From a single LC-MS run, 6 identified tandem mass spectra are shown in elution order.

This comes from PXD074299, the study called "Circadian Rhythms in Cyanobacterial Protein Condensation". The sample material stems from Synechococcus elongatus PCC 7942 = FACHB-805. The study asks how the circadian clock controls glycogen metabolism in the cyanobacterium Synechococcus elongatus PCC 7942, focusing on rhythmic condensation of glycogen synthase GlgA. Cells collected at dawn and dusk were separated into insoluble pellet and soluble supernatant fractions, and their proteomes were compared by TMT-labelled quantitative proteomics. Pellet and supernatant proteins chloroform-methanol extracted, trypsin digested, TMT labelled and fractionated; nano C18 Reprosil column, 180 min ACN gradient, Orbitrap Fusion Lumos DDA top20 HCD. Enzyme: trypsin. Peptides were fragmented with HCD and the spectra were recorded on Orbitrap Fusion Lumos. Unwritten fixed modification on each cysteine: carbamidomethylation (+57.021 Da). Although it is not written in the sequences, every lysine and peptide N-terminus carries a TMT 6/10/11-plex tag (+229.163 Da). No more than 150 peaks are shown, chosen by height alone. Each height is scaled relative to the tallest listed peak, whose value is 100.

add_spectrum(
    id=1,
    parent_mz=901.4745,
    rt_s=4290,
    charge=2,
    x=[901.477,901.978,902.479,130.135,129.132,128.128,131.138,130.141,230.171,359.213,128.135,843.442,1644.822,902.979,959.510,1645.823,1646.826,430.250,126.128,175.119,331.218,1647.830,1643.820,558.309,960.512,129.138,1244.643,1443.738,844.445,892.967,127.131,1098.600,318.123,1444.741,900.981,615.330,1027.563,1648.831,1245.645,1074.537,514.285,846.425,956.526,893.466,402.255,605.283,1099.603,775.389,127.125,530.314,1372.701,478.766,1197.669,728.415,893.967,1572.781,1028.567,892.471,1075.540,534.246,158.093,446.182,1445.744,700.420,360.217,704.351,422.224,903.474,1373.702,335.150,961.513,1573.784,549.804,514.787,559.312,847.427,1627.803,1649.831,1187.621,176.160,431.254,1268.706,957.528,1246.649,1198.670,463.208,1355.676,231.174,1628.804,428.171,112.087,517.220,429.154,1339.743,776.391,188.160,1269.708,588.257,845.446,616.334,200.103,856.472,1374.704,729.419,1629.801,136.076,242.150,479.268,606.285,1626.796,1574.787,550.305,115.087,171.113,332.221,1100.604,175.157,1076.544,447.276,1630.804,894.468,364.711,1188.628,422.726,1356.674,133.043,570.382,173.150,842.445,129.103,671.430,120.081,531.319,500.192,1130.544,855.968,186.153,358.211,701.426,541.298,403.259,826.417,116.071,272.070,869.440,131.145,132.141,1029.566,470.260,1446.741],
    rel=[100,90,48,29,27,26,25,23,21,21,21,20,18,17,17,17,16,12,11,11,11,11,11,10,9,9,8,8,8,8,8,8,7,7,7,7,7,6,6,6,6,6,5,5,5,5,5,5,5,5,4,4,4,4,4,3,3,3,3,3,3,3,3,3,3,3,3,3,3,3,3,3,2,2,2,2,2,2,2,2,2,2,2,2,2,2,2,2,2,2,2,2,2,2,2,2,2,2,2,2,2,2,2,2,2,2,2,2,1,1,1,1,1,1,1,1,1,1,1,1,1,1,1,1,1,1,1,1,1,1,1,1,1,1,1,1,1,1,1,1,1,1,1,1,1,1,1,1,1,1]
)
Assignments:
| m/z | ion |
|---|---|
| 175.119 | y1 +R |
| 335.150 | y2 +C |
| 463.208 | y3 +Q |
| 534.246 | y4 +A |
| 605.283 | y5 +A |
| 704.351 | y6 +V |
| 775.389 | y7 +A |
| 846.425 | y8 +A |
| 959.510 | y9 +L |
| 1074.537 | y10 +D |
| 1187.621 | y11 +L |
| 1244.643 | y12 +G |
| 1372.701 | y13 +Q |
| 1443.738 | y14 +A |
| 359.213 | b1 +E |
| 430.250 | b2 +A |
| 558.309 | b3 +Q |
| 615.330 | b4 +G |
| 728.415 | b5 +L |
| 843.442 | b6 +D |
| 956.526 | b7 +L |
| 1027.563 | b8 +A |
| 1098.600 | b9 +A |
| 1197.669 | b10 +V |
| 1268.706 | b11 +A |
| 1339.743 | b12 +A |
| 158.093 | y1-NH3 |
| 318.123 | y2-NH3 |
| 446.182 | y3-NH3 |
| 517.220 | y4-NH3 |
| 588.257 | y5-NH3 |
| 1355.676 | y13-NH3 |
| 826.417 | b6-NH3 |
| 331.218 | a1 |
| 402.255 | a2 |
| 530.314 | a3 |
| 700.420 | a5 |
| 892.471 | prec-H2O^2 |
| 892.967 | prec-NH3^2 |
| 901.477 | prec^2 |
| 171.113 | int(GL) |
| 200.103 | int(AQ) |
| 242.150 | int(AAV) |
| 112.087 | imm(R-NH3) |
| 133.043 | imm(C(cam)) |
| 230.171 | tag ion |
| 126.128 | reporter |
| 127.125 | reporter |
| 127.131 | reporter |
| 128.128 | reporter |
| 128.135 | reporter |
| 129.132 | reporter |
| 129.138 | reporter |
| 130.135 | reporter |
| 130.141 | reporter |
| 131.138 | reporter |
| 131.145 | reporter |
| 132.141 | reporter isotope |
| 231.174 | tag ion isotope |
| 332.221 | a1 isotope |
| 360.217 | b1 isotope |
| 403.259 | a2 isotope |
| 431.254 | b2 isotope |
| 531.319 | a3 isotope |
| 559.312 | b3 isotope |
| 606.285 | y5 isotope |
| 616.334 | b4 isotope |
| 701.426 | a5 isotope |
| 729.419 | b5 isotope |
| 776.391 | y7 isotope |
| 844.445 | b6 isotope |
| 845.446 | b6 2nd isotope |
| 847.427 | y8 isotope |
| 893.466 | prec-NH3^2 isotope |
| 893.967 | prec-NH3^2 2nd isotope |
| 894.468 | prec-NH3^2 3rd isotope |
| 901.978 | prec^2 isotope |
| 902.479 | prec^2 2nd isotope |
| 902.979 | prec^2 3rd isotope |
| 957.528 | b7 isotope |
| 960.512 | y9 isotope |
| 961.513 | y9 2nd isotope |
| 1028.567 | b8 isotope |
| 1029.566 | b8 2nd isotope |
| 1075.540 | y10 isotope |
| 1076.544 | y10 2nd isotope |
| 1099.603 | b9 isotope |
| 1100.604 | b9 2nd isotope |
| 1188.628 | y11 isotope |
| 1198.670 | b10 isotope |
| 1245.645 | y12 isotope |
| 1246.649 | y12 2nd isotope |
| 1269.708 | b11 isotope |
| 1356.674 | y13-NH3 isotope |
| 1373.702 | y13 isotope |
| 1374.704 | y13 2nd isotope |
| 1444.741 | y14 isotope |
| 1445.744 | y14 2nd isotope |
| 1446.741 | y14 3rd isotope |
Top candidate: EAQGLDLAAVAAQCR
Estimated probability: 99%
Monoisotopic mass: 1800.9355 Da
Mass error: -0.6 ppm
Bonds covered: 14 of 14
Precursor neutral mass: 1800.934 Da

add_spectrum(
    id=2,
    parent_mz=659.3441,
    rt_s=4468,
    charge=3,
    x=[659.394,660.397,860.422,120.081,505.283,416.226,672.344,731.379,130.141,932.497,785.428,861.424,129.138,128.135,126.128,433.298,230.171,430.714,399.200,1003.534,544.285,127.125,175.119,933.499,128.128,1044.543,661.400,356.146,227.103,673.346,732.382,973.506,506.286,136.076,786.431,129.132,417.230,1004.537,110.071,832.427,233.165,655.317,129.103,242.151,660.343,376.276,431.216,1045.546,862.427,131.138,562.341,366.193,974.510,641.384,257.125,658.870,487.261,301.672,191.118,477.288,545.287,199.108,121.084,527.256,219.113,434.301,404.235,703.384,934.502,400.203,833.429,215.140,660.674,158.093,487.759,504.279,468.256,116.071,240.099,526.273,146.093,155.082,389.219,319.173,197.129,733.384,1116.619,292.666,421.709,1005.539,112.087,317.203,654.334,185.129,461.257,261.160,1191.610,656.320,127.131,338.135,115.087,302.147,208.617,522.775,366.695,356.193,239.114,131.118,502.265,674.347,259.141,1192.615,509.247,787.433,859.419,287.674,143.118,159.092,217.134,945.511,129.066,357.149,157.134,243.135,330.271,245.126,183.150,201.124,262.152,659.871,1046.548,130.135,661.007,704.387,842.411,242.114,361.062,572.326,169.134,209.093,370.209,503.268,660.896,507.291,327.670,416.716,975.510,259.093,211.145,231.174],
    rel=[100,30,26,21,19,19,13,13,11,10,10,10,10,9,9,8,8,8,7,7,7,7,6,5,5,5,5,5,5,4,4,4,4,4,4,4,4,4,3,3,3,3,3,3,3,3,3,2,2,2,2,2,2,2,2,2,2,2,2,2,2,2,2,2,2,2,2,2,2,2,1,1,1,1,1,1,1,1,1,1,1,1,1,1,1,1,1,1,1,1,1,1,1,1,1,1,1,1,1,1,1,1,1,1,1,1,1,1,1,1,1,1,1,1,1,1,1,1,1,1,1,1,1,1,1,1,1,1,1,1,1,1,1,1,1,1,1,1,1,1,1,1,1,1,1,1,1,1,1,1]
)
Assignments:
| m/z | ion |
|---|---|
| 175.119 | y1 +R |
| 262.152 | y2 +S |
| 319.173 | y3 +G |
| 416.226 | y4 +P |
| 208.617 | y4^2 |
| 544.285 | y5 +Q |
| 672.344 | y6 +Q |
| 785.428 | y7 +L |
| 932.497 | y8 +F |
| 1003.534 | y9 +A |
| 1116.619 | y10 +L |
| 317.203 | b1 +S |
| 404.235 | b2 +S |
| 505.283 | b3 +T |
| 731.379 | b5 +PE |
| 860.422 | b6 +E |
| 973.506 | b7 +L |
| 1044.543 | b8 +A |
| 1191.610 | b9 +F |
| 158.093 | y1-NH3 |
| 245.126 | y2-NH3 |
| 302.147 | y3-NH3 |
| 399.200 | y4-NH3 |
| 526.273 | y5-H2O |
| 527.256 | y5-NH3 |
| 654.334 | y6-H2O |
| 655.317 | y6-NH3 |
| 327.670 | y6-H2O^2 |
| 842.411 | b6-H2O |
| 477.288 | a3 |
| 703.384 | a5 |
| 832.427 | a6 |
| 945.511 | a7 |
| 155.082 | int(PG) |
| 157.134 | int(LA-CO) |
| 185.129 | int(LA) |
| 191.118 | int(AF-CO) |
| 199.108 | int(TP) |
| 209.093 | int(PE-H2O) |
| 215.140 | int(EL-CO) |
| 219.113 | int(AF) |
| 227.103 | int(PE) |
| 233.165 | int(FL-CO) |
| 242.114 | int(PGS) |
| 242.151 | int(LQ) |
| 243.135 | int(EL) |
| 257.125 | int(QQ) |
| 259.093 | int(EE) |
| 261.160 | int(FL) |
| 338.135 | int(PEE-H2O) |
| 356.146 | int(PEE) |
| 370.209 | int(LQQ) |
| 389.219 | int(FLQ) |
| 112.087 | imm(R-NH3) |
| 120.081 | imm(F) |
| 230.171 | tag ion |
| 126.128 | reporter |
| 127.125 | reporter |
| 127.131 | reporter |
| 128.128 | reporter |
| 128.135 | reporter |
| 129.132 | reporter |
| 129.138 | reporter |
| 130.135 | reporter |
| 130.141 | reporter |
| 131.138 | reporter |
| 121.084 | imm(F) isotope |
| 231.174 | tag ion isotope |
| 357.149 | int(PEE) isotope |
| 400.203 | y4-NH3 isotope |
| 417.230 | y4 isotope |
| 506.286 | b3 isotope |
| 507.291 | b3 2nd isotope |
| 545.287 | y5 isotope |
| 656.320 | y6-NH3 isotope |
| 673.346 | y6 isotope |
| 674.347 | y6 2nd isotope |
| 704.387 | a5 isotope |
| 732.382 | b5 isotope |
| 733.384 | b5 2nd isotope |
| 786.431 | y7 isotope |
| 787.433 | y7 2nd isotope |
| 833.429 | a6 isotope |
| 861.424 | b6 isotope |
| 862.427 | b6 2nd isotope |
| 933.499 | y8 isotope |
| 934.502 | y8 2nd isotope |
| 974.510 | b7 isotope |
| 975.510 | b7 2nd isotope |
| 1004.537 | y9 isotope |
| 1005.539 | y9 2nd isotope |
| 1045.546 | b8 isotope |
| 1046.548 | b8 2nd isotope |
| 1192.615 | b9 isotope |
Top candidate: SSTPEELAFLQQPGSR
Estimated probability: 90%
Monoisotopic mass: 1975.0214 Da
Mass error: -5.5 ppm
Bonds covered: 14 of 15
Precursor neutral mass: 1975.010 Da

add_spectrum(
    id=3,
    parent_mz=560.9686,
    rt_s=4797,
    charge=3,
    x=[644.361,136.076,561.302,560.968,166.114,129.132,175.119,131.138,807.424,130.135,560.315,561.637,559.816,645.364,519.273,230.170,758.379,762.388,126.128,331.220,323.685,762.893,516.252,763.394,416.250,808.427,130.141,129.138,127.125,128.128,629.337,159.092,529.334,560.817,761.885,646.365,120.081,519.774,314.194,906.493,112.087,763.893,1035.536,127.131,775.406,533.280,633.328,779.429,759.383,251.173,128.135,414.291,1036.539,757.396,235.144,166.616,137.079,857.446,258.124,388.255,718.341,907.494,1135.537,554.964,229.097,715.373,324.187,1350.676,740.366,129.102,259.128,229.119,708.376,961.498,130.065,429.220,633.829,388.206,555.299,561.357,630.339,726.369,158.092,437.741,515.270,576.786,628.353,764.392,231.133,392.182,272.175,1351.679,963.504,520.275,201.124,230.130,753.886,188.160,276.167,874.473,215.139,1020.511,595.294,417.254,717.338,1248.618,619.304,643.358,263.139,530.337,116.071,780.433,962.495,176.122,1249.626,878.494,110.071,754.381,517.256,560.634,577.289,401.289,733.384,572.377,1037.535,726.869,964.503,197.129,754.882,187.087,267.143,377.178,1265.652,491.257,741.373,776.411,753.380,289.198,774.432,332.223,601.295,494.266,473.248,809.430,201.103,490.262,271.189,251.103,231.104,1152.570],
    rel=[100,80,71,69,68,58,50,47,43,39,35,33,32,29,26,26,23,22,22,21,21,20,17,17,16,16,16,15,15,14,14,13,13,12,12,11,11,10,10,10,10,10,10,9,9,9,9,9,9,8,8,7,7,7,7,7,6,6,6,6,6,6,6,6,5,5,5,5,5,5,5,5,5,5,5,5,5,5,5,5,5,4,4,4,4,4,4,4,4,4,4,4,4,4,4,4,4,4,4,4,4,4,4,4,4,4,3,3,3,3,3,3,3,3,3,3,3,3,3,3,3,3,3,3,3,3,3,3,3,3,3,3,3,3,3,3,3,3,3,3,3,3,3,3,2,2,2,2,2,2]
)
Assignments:
| m/z | ion |
|---|---|
| 175.119 | y1 +R |
| 331.220 | y2 +R |
| 166.114 | y2^2 |
| 533.280 | y4 +SD |
| 267.143 | y4^2 |
| 323.685 | y5^2 +L |
| 775.406 | y6 +E |
| 388.206 | y6^2 |
| 874.473 | y7 +V |
| 437.741 | y7^2 |
| 519.273 | y8^2 +Y |
| 1152.570 | y9 +D |
| 576.786 | y9^2 |
| 1265.652 | y10 +L |
| 633.328 | y10^2 |
| 416.250 | b1 +W |
| 529.334 | b2 +L |
| 644.361 | b3 +D |
| 807.424 | b4 +Y |
| 906.493 | b5 +V |
| 1035.536 | b6 +E |
| 1350.676 | b9 +LSD |
| 753.886 | b10^2 +R |
| 158.092 | y1-NH3 |
| 314.194 | y2-NH3 |
| 429.220 | y3-NH3 |
| 515.270 | y4-H2O |
| 516.252 | y4-NH3 |
| 628.353 | y5-H2O |
| 629.337 | y5-NH3 |
| 757.396 | y6-H2O |
| 758.379 | y6-NH3 |
| 857.446 | y7-NH3 |
| 1020.511 | y8-NH3 |
| 1135.537 | y9-NH3 |
| 1248.618 | y10-NH3 |
| 388.255 | a1 |
| 779.429 | a4 |
| 878.494 | a5 |
| 554.964 | prec-H2O^3 |
| 560.968 | prec^3 |
| 201.124 | int(LS) |
| 229.119 | int(LD) |
| 235.144 | int(YV-CO) |
| 263.139 | int(YV) |
| 392.182 | int(LDY) |
| 491.257 | int(LDYV) |
| 112.087 | imm(R-NH3) |
| 136.076 | imm(Y) |
| 159.092 | imm(W) |
| 230.170 | tag ion |
| 126.128 | reporter |
| 127.125 | reporter |
| 127.131 | reporter |
| 128.128 | reporter |
| 128.135 | reporter |
| 129.132 | reporter |
| 129.138 | reporter |
| 130.135 | reporter |
| 130.141 | reporter |
| 131.138 | reporter |
| 137.079 | imm(Y) isotope |
| 166.616 | y2^2 isotope |
| 176.122 | y1 isotope |
| 324.187 | y5^2 isotope |
| 332.223 | y2 isotope |
| 417.254 | b1 isotope |
| 517.256 | y4-NH3 isotope |
| 519.774 | y8^2 isotope |
| 520.275 | y8^2 2nd isotope |
| 530.337 | b2 isotope |
| 555.299 | prec-H2O^3 isotope |
| 561.302 | prec^3 isotope |
| 561.637 | prec^3 2nd isotope |
| 577.289 | y9^2 isotope |
| 630.339 | y5-NH3 isotope |
| 633.829 | y10^2 isotope |
| 645.364 | b3 isotope |
| 646.365 | b3 2nd isotope |
| 754.381 | b10^2 isotope |
| 754.882 | b10^2 2nd isotope |
| 759.383 | y6-NH3 isotope |
| 776.411 | y6 isotope |
| 780.433 | a4 isotope |
| 808.427 | b4 isotope |
| 809.430 | b4 2nd isotope |
| 907.494 | b5 isotope |
| 1036.539 | b6 isotope |
| 1037.535 | b6 2nd isotope |
| 1249.626 | y10-NH3 isotope |
| 1351.679 | b9 isotope |
Top candidate: WLDYVELSDRR
Estimated probability: 99%
Monoisotopic mass: 1679.8834 Da
Mass error: +0.3 ppm
Bonds covered: 9 of 10
Precursor neutral mass: 1679.884 Da

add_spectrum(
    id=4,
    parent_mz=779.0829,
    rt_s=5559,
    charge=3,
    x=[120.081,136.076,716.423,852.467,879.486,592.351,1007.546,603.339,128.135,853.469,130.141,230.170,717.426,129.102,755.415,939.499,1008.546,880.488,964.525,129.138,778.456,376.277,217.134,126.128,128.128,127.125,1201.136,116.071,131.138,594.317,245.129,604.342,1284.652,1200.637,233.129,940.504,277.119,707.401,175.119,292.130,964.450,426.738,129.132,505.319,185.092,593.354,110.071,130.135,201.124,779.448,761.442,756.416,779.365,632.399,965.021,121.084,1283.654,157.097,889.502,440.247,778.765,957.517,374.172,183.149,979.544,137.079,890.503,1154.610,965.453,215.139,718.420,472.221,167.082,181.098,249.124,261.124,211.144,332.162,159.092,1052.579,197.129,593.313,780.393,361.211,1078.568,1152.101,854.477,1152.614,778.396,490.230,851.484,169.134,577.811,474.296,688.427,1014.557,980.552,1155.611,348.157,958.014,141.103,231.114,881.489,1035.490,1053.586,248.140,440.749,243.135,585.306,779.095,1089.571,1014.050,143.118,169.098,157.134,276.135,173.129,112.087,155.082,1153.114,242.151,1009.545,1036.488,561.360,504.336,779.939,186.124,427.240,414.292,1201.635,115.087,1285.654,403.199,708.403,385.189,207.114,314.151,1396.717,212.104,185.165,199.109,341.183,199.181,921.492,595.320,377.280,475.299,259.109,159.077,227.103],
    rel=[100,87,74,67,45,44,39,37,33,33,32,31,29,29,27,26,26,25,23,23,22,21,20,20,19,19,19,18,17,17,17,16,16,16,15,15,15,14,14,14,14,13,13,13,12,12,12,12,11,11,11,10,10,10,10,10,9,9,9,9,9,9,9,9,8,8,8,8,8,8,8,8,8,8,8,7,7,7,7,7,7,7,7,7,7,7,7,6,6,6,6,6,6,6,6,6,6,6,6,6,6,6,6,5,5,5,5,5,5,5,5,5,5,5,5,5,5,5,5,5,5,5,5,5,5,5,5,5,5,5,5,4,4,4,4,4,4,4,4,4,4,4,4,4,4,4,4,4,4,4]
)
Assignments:
| m/z | ion |
|---|---|
| 376.277 | y1 +K |
| 505.319 | y2 +E |
| 592.351 | y3 +S |
| 755.415 | y4 +Y |
| 852.467 | y5 +P |
| 426.738 | y5^2 |
| 939.499 | y6 +S |
| 1052.579 | y7 +L |
| 361.211 | b1 +M |
| 474.296 | b2 +L |
| 603.339 | b3 +E |
| 716.423 | b4 +L |
| 879.486 | b5 +Y |
| 1007.546 | b6 +Q |
| 1154.610 | b7 +F |
| 1283.654 | b8 +E |
| 921.492 | y6-H2O |
| 688.427 | a4 |
| 851.484 | a5 |
| 979.544 | a6 |
| 157.097 | int(SP-CO) |
| 167.082 | int(SP-H2O) |
| 173.129 | int(LS-CO) |
| 185.092 | int(SP) |
| 201.124 | int(LS) |
| 215.139 | int(LE-CO) |
| 233.129 | int(PY-CO) |
| 243.135 | int(LE) |
| 248.140 | int(QF-CO) |
| 249.124 | int(FE-CO) |
| 259.109 | int(FE-H2O) |
| 261.124 | int(PY) |
| 276.135 | int(QF) |
| 277.119 | int(FE) |
| 292.130 | int(YQ) |
| 348.157 | int(SPY) |
| 120.081 | imm(F) |
| 136.076 | imm(Y) |
| 230.170 | tag ion |
| 126.128 | reporter |
| 127.125 | reporter |
| 128.128 | reporter |
| 128.135 | reporter |
| 129.132 | reporter |
| 129.138 | reporter |
| 130.135 | reporter |
| 130.141 | reporter |
| 131.138 | reporter |
| 121.084 | imm(F) isotope |
| 137.079 | imm(Y) isotope |
| 377.280 | y1 isotope |
| 427.240 | y5^2 isotope |
| 475.299 | b2 isotope |
| 593.354 | y3 isotope |
| 604.342 | b3 isotope |
| 717.426 | b4 isotope |
| 718.420 | b4 2nd isotope |
| 756.416 | y4 isotope |
| 853.469 | y5 isotope |
| 854.477 | y5 2nd isotope |
| 880.488 | b5 isotope |
| 881.489 | b5 2nd isotope |
| 940.504 | y6 isotope |
| 980.552 | a6 isotope |
| 1008.546 | b6 isotope |
| 1009.545 | b6 2nd isotope |
| 1053.586 | y7 isotope |
| 1155.611 | b7 isotope |
Top candidate: MLELYQFELSPYSEK
Estimated probability: 99%
Monoisotopic mass: 2334.2223 Da
Mass error: +1.9 ppm
Bonds covered: 14 of 14
Precursor neutral mass: 2334.227 Da

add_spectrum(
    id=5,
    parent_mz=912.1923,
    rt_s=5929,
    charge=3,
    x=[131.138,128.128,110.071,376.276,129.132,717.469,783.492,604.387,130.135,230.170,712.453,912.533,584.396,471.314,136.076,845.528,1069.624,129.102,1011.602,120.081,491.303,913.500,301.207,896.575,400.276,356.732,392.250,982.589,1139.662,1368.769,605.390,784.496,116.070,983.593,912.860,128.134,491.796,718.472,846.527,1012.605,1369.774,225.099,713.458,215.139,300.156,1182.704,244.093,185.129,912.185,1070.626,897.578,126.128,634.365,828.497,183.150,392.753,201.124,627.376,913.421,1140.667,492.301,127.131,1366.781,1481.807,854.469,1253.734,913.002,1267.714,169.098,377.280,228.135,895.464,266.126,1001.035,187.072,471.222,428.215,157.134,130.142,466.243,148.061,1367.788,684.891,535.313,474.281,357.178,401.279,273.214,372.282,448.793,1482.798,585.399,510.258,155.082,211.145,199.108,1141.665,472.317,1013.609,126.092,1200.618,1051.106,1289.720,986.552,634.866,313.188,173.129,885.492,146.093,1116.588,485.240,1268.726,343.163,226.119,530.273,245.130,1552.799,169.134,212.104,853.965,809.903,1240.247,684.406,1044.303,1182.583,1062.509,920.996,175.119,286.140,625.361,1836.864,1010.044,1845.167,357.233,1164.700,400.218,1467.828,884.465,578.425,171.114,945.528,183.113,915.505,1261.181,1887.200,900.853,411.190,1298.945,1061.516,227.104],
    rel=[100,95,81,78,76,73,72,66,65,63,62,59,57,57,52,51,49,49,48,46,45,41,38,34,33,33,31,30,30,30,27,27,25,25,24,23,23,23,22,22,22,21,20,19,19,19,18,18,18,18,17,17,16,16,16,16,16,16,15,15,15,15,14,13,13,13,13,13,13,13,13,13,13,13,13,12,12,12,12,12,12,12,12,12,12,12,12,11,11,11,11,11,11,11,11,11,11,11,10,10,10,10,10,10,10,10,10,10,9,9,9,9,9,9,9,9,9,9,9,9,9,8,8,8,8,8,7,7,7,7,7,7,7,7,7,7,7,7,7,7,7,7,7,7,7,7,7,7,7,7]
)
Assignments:
| m/z | ion |
|---|---|
| 376.276 | y1 +K |
| 491.303 | y2 +D |
| 604.387 | y3 +L |
| 717.469 | y4 +I |
| 845.528 | y5 +Q |
| 982.589 | y6 +H |
| 491.796 | y6^2 |
| 1069.624 | y7 +S |
| 535.313 | y7^2 |
| 1182.704 | y8 +L |
| 1253.734 | y9 +A |
| 627.376 | y9^2 |
| 1368.769 | y10 +D |
| 684.891 | y10^2 |
| 1467.828 | y11 +V |
| 301.207 | b1 +A |
| 400.276 | b2 +V |
| 471.314 | b3 +A |
| 584.396 | b4 +L |
| 712.453 | b5 +Q |
| 783.492 | b6 +A |
| 896.575 | b7 +L |
| 1011.602 | b8 +D |
| 1139.662 | b9 +Q |
| 1267.714 | b10 +Q |
| 1366.781 | b11 +V |
| 1481.807 | b12 +D |
| 828.497 | y5-NH3 |
| 1164.700 | y8-H2O |
| 853.965 | y13-NH3^2 |
| 1001.035 | b17-NH3^2 |
| 273.214 | a1 |
| 372.282 | a2 |
| 912.185 | prec^3 |
| 1367.788 | prec^2 |
| 157.134 | int(AL-CO) |
| 171.114 | int(VA) |
| 173.129 | int(LS-CO) |
| 183.113 | int(LS-H2O) |
| 185.129 | int(AL) |
| 187.072 | int(DA) |
| 201.124 | int(LS) |
| 225.099 | int(SH) |
| 228.135 | int(QV) |
| 244.093 | int(DQ) |
| 266.126 | int(HQ) |
| 286.140 | int(VDA) |
| 300.156 | int(ALD) |
| 313.188 | int(ALQ) |
| 343.163 | int(QVD) |
| 357.178 | int(LDQ) |
| 428.215 | int(QALD) |
| 466.243 | int(LSHQ) |
| 471.222 | int(DQQV) |
| 485.240 | int(LDQQ) |
| 110.071 | imm(H) |
| 230.170 | tag ion |
| 126.128 | reporter |
| 127.131 | reporter |
| 128.128 | reporter |
| 128.134 | reporter |
| 129.132 | reporter |
| 130.135 | reporter |
| 130.142 | reporter |
| 131.138 | reporter |
| 377.280 | y1 isotope |
| 401.279 | b2 isotope |
| 472.317 | b3 isotope |
| 492.301 | y6^2 isotope |
| 585.399 | b4 isotope |
| 605.390 | y3 isotope |
| 713.458 | b5 isotope |
| 718.472 | y4 isotope |
| 784.496 | b6 isotope |
| 846.527 | y5 isotope |
| 854.469 | y13-NH3^2 isotope |
| 897.578 | b7 isotope |
| 983.593 | y6 isotope |
| 1012.605 | b8 isotope |
| 1013.609 | b8 2nd isotope |
| 1070.626 | y7 isotope |
| 1140.667 | b9 isotope |
| 1141.665 | b9 2nd isotope |
| 1268.726 | b10 isotope |
| 1369.774 | y10 isotope |
| 1482.798 | b12 isotope |
Top candidate: AVALQALDQQVDALSHQILDK
Estimated probability: 99%
Monoisotopic mass: 2733.5431 Da
Mass error: +4.4 ppm
Bonds covered: 20 of 20
Precursor neutral mass: 2733.555 Da

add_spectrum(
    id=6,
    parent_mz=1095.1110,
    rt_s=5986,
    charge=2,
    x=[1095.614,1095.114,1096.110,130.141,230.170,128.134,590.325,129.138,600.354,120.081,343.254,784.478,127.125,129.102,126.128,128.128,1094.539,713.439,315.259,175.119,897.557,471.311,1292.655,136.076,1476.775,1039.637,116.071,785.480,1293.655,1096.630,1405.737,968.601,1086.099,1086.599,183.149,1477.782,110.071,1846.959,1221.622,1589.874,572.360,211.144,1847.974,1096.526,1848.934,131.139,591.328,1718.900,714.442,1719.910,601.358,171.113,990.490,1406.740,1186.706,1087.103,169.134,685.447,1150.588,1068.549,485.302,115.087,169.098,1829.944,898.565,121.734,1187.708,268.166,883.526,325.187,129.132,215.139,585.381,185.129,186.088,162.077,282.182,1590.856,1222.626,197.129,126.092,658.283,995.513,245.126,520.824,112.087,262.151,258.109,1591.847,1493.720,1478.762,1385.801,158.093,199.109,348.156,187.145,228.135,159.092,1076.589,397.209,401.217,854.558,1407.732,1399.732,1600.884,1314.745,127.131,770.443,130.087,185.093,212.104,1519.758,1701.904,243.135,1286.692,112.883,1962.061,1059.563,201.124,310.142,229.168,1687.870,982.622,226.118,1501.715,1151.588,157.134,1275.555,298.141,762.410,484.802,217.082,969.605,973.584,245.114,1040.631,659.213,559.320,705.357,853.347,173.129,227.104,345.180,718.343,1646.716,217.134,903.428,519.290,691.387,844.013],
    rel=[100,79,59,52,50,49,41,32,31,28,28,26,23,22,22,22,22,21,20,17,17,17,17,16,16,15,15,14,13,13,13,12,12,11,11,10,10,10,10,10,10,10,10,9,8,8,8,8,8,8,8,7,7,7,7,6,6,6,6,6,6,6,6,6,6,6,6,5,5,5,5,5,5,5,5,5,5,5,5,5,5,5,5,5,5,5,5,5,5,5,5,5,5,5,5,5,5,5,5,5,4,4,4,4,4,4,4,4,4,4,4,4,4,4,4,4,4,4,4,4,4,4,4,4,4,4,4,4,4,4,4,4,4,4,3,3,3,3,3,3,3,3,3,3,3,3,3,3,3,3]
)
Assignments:
| m/z | ion |
|---|---|
| 175.119 | y1 +R |
| 262.151 | y2 +S |
| 519.290 | y5 +SGL |
| 590.325 | y6 +A |
| 705.357 | y7 +D |
| 1150.588 | y11 |
| 1221.622 | y12 +A |
| 1292.655 | y13 +A |
| 1405.737 | y14 +I |
| 1476.775 | y15 +A |
| 1589.874 | y16 +L |
| 1718.900 | y17 +E |
| 1846.959 | y18 +Q |
| 343.254 | b1 +L |
| 471.311 | b2 +Q |
| 600.354 | b3 +E |
| 713.439 | b4 +L |
| 784.478 | b5 +A |
| 897.557 | b6 +I |
| 968.601 | b7 +A |
| 1039.637 | b8 +A |
| 1186.706 | b9 +F |
| 1314.745 | b10 +Q |
| 1385.801 | b11 +A |
| 158.093 | y1-NH3 |
| 245.126 | y2-NH3 |
| 1701.904 | y17-NH3 |
| 1829.944 | y18-NH3 |
| 315.259 | a1 |
| 572.360 | a3 |
| 685.447 | a4 |
| 1086.099 | prec-H2O^2 |
| 1095.114 | prec^2 |
| 157.134 | int(LA-CO) |
| 171.113 | int(AV) |
| 173.129 | int(LS-CO) |
| 185.129 | int(LA) |
| 201.124 | int(LS) |
| 215.139 | int(EL-CO) |
| 243.135 | int(EL) |
| 258.109 | int(QE) |
| 345.180 | int(SGLS) |
| 112.087 | imm(R-NH3) |
| 120.081 | imm(F) |
| 230.170 | tag ion |
| 126.128 | reporter |
| 127.125 | reporter |
| 127.131 | reporter |
| 128.128 | reporter |
| 128.134 | reporter |
| 129.132 | reporter |
| 129.138 | reporter |
| 130.141 | reporter |
| 131.139 | reporter |
| 591.328 | y6 isotope |
| 601.358 | b3 isotope |
| 714.442 | b4 isotope |
| 785.480 | b5 isotope |
| 898.565 | b6 isotope |
| 969.605 | b7 isotope |
| 1040.631 | b8 isotope |
| 1086.599 | prec-H2O^2 isotope |
| 1087.103 | prec-H2O^2 2nd isotope |
| 1095.614 | prec^2 isotope |
| 1096.110 | prec^2 2nd isotope |
| 1096.630 | prec^2 3rd isotope |
| 1151.588 | y11 isotope |
| 1187.708 | b9 isotope |
| 1222.626 | y12 isotope |
| 1293.655 | y13 isotope |
| 1406.740 | y14 isotope |
| 1407.732 | y14 2nd isotope |
| 1477.782 | y15 isotope |
| 1478.762 | y15 2nd isotope |
| 1590.856 | y16 isotope |
| 1591.847 | y16 2nd isotope |
| 1719.910 | y17 isotope |
| 1847.974 | y18 isotope |
Top candidate: LQELAIAAFQAVDASGLSR
Estimated probability: 99%
Monoisotopic mass: 2188.2055 Da
Mass error: +0.9 ppm
Bonds covered: 16 of 18
Precursor neutral mass: 2188.207 Da